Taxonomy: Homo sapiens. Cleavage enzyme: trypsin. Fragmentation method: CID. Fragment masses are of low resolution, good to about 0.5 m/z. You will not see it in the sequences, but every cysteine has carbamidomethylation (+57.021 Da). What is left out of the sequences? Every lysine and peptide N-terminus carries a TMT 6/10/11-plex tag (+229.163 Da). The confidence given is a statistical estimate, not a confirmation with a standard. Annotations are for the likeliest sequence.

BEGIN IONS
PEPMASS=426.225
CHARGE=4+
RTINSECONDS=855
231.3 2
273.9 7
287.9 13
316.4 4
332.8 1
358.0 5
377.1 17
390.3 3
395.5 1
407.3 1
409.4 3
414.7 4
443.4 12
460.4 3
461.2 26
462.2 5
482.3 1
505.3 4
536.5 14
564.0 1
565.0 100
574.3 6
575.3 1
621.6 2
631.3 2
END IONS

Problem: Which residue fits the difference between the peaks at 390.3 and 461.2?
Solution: The difference is 70.9, which corresponds to alanine (A), residue mass 71.0.

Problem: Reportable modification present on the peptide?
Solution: No modification to report.

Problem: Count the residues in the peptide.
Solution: Its length is 10 residues.

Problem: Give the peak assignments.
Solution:
m/z 505.3: y2
m/z 443.4: y5 2+
m/z 536.5: y6 2+
m/z 565.0: y7 2+
m/z 377.1: y7 3+
m/z 621.6: y8 2+
m/z 390.3: b1
m/z 461.2: b2
m/z 574.3: b3
m/z 287.9: b3 2+
m/z 631.3: b4
m/z 462.2: b2 iso1
m/z 575.3: b3 iso1

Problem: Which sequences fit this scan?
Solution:
1. CALGWDHQEK [99%]

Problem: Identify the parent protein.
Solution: Src substrate cortactin (CTTN, Q14247), residues 246 to 255.

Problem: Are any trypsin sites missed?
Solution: No missed sites.

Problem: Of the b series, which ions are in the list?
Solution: b1, b2, b3 and b4.